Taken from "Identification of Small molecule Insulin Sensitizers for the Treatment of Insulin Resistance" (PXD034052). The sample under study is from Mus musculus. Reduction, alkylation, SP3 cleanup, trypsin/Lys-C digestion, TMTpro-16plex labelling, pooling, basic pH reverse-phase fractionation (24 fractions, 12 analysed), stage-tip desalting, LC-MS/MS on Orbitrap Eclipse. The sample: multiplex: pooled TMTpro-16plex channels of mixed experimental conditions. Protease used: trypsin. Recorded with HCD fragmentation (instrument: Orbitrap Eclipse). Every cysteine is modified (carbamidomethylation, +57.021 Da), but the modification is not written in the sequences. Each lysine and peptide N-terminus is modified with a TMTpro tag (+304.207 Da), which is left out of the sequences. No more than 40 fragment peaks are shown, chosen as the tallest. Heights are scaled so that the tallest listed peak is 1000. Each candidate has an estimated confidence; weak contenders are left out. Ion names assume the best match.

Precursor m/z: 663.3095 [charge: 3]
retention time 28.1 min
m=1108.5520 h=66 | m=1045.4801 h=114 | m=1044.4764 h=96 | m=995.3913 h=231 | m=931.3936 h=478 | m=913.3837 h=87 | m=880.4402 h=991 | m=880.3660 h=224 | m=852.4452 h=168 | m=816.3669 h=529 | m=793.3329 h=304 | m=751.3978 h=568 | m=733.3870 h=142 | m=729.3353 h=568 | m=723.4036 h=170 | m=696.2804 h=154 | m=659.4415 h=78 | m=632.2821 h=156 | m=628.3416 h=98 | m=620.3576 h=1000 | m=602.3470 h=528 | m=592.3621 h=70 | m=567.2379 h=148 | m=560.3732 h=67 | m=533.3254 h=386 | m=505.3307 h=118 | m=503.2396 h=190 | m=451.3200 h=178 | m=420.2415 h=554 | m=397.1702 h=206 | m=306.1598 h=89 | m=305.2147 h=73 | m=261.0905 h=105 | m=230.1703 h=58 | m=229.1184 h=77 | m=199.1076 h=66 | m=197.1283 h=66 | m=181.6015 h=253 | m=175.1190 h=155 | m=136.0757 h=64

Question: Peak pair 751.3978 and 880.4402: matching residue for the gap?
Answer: The distance between the peaks is 129.0424, which fits the residue mass of glutamate (E), 129.0426.

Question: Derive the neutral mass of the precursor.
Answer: Taking the proton mass 1.00728 off the m/z and then multiplying by 3 gives 1986.907 Da.

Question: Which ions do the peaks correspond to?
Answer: y1 +R 175.12, y2 +M 306.16, y4 +NM[+15.9949] 567.24, y5 +E 696.28, y6 +P 793.33, y6²⁺ 397.17, y7 +S 880.37, y8 +D 995.39, b1 +D 420.24, b2 +I 533.33, b3 +S 620.36, b4 +M 751.40, b5 +E 880.44, b7 +ID 1108.55, y4-CH4SO 503.24, y5-CH4SO 632.28, y6-CH4SO 729.34, y7-CH4SO 816.37, y8-CH4SO 931.39, y9-CH4SO 1044.48, b3-H2O 602.35, b4-H2O 733.39, a2 505.33, a3 592.36, a4 723.40, a5 852.45, ID internal 229.12, ME internal 261.09, intact tag 305.21, y9-CH4SO 13C 1045.48

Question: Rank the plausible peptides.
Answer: DISMEIDSPENM[+15.9949]MR, highly likely, 85% or DISMEIDSPENMM[+15.9949]R, less likely, 15%
Too few site-determining ions to place the modification firmly.

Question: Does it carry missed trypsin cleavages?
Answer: Zero.

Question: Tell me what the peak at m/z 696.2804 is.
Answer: The peak at m/z 696.2804 is assigned to y5, which represents the last 5 residues (ENMMR), charge 1+.

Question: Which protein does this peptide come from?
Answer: Coiled-coil domain-containing protein 6 (Ccdc6, D3YZP9), residues 240 to 253.

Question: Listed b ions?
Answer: b1, b2, b3, b4, b5 and b7.